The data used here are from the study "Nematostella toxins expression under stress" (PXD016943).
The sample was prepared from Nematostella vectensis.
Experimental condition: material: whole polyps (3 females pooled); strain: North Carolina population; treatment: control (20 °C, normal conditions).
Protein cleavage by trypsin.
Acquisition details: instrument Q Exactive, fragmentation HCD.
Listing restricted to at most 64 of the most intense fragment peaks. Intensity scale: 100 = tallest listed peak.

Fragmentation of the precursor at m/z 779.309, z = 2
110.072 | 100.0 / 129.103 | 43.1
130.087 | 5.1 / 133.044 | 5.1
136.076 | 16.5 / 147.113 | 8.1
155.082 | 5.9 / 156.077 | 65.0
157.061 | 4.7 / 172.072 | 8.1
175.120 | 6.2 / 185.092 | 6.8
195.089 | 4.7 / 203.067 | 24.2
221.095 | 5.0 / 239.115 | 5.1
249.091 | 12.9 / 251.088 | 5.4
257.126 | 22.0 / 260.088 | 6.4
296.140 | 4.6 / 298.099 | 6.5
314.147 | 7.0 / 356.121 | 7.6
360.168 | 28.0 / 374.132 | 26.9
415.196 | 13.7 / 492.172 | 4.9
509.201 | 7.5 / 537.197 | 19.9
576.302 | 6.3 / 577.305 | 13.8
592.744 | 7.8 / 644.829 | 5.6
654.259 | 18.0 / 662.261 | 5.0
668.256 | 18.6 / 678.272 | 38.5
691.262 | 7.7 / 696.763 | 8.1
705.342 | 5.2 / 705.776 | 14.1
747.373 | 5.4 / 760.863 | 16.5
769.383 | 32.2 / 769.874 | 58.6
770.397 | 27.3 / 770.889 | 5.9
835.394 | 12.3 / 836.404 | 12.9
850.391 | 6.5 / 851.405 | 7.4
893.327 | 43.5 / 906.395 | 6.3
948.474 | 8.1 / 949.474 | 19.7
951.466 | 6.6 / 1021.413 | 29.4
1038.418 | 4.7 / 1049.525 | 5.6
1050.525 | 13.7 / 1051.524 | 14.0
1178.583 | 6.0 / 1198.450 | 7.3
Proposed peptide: SDGNYKDSGNC(+57.02)HGF (99%)
Modified residues: carbamidomethylation on C11 | Molecular formula: C63H88N20O25S | Calculated mass: 1556.5950 Da | Share of listed intensity explained: 43% | Taxon: Nematostella vectensis | Termini: one end was not made by the enzyme | Order taken from the database: S1-D2, D7-S8, G9-N10
Peaks accounted for: immonium H = 110.072 | immonium C(cam) = 133.044 | immonium Y = 136.076 | int(GN) = 172.072 | int(HG) = 195.089 | b2+ = 203.067 | b3+ = 260.088 | int(C(+57.02)H) = 298.099 | b4-H2O+ = 356.121 | y3+ = 360.168 | b4+ = 374.132 | a5+ = 509.201 | b5+ = 537.197 | y10++ = 592.744 | b12++ = 668.256 | y12++ = 678.272 | y6+ = 691.262 | b13++ = 696.763 | y8+ = 893.327 | y9+ = 1021.413 | b10+ = 1038.418 | b11+ = 1198.450